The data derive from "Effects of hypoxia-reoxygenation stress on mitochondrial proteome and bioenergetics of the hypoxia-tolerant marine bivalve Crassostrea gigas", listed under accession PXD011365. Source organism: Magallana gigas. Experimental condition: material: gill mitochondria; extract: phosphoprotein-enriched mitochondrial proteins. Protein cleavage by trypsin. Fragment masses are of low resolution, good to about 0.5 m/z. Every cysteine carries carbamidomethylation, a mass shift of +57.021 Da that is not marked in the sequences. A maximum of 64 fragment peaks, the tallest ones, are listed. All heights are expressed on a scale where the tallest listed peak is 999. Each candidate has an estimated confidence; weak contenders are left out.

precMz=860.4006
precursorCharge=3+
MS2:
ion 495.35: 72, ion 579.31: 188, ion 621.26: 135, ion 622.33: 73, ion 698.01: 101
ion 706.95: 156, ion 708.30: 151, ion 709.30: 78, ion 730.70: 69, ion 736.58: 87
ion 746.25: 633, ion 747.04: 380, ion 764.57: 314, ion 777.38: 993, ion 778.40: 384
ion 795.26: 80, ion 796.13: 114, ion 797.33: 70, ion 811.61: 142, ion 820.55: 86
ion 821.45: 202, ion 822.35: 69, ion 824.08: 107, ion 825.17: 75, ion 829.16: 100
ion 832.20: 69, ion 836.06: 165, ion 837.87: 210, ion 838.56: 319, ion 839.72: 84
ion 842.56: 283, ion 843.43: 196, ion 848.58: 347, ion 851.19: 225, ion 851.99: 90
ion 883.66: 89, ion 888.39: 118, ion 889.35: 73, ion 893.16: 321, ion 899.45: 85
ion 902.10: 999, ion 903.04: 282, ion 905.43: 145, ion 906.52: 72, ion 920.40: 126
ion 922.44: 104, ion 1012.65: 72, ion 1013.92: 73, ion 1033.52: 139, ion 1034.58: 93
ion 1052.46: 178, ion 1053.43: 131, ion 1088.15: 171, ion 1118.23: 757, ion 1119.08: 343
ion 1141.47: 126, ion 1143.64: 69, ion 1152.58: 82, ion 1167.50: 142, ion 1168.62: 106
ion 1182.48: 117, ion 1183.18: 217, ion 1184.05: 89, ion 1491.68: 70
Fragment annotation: 902.10 -> b16++; 777.38 -> y7; 1118.23 -> y20++; 778.40 -> y7 M+1; 893.16 -> b16-H2O++; 764.57 -> y14++ or b14++; 837.87 -> b15++; 1052.46 -> y9 or b9; 1088.15 -> b20++; 706.95 -> b13++; 905.43 -> y8; 1167.50 -> y10; 888.39 -> y8-NH3; 1182.48 -> y21++; 1168.62 -> y10 M+1; 698.01 -> b13-H2O++; 1152.58 -> b21++; 889.35 -> y8-NH3 M+1; 906.52 -> y8 M+1; 1143.64 -> b21-H2O++
Peptide call: SQEPEERPVTSTADFQPAGFEEK (probable)
Mods: none | Chemical formula: C111H167N29O42 | Error: -0.9 ppm | Cleavages seen: 7 of 22 | Precursor neutral mass: 2578.180 Da | Stretches of unproven order: S1-Q2, P4-A13, D14-F15, P17-F20, E22-K23